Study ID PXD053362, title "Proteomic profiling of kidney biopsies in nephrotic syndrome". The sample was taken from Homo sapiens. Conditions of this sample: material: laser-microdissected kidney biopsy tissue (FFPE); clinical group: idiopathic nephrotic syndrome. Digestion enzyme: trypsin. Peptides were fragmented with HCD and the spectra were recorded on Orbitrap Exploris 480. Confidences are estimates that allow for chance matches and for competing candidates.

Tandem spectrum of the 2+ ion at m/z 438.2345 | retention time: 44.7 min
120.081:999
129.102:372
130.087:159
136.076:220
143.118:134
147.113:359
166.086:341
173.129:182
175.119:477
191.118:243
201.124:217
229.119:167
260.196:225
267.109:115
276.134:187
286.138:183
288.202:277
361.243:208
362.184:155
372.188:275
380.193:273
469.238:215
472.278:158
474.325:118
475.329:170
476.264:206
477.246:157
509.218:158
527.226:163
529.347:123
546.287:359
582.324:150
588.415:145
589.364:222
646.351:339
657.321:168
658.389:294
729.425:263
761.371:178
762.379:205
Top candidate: KENPLQF (0.50)
Measured neutral mass: 874.454 Da
Peak labels:
| m/z | ion |
|---|---|
| 120.081 | imm(F) |
| 166.086 | y1 |
| 276.134 | y2-H2O |
| 372.188 | b3 |
| 469.238 | b4 |
| 582.324 | b5 |